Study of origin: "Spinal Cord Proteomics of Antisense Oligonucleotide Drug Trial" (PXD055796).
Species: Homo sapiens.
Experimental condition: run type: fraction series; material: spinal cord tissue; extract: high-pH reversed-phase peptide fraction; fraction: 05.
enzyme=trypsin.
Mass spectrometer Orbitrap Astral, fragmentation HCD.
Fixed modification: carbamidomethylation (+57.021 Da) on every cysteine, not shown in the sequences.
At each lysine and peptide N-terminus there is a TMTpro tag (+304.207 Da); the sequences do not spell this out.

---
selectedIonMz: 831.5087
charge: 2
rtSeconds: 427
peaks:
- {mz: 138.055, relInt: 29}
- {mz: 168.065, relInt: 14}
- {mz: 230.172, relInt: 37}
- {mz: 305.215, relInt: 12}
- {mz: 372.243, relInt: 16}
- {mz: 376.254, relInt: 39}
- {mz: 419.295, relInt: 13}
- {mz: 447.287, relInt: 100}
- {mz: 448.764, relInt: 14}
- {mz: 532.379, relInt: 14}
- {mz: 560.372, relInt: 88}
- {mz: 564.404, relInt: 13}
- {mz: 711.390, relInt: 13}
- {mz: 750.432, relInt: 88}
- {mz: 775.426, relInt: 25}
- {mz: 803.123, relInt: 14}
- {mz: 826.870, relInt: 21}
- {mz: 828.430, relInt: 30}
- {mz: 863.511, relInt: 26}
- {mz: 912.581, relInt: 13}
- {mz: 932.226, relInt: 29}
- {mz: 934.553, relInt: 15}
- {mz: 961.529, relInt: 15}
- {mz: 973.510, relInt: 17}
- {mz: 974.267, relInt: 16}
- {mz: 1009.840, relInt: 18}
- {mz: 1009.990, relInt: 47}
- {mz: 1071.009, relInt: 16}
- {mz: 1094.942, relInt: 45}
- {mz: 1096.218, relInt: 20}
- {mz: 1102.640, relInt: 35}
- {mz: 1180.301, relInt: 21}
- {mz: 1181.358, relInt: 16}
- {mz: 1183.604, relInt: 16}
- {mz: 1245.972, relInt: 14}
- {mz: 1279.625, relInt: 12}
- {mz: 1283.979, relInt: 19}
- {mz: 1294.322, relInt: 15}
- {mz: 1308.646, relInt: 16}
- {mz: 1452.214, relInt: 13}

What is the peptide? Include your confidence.
#1 AAIPAALPSDK 99%

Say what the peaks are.
305.22 = cleaved tag; 376.25 = b1; 419.30 = a2; 447.29 = b2; 532.38 = a3; 560.37 = b3; 750.43 = y4; 863.51 = y5; 912.58 = b7; 934.55 = y6; 1102.64 = y8

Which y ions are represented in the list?
y4, y5, y6 and y8.

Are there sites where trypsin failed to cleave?
Zero.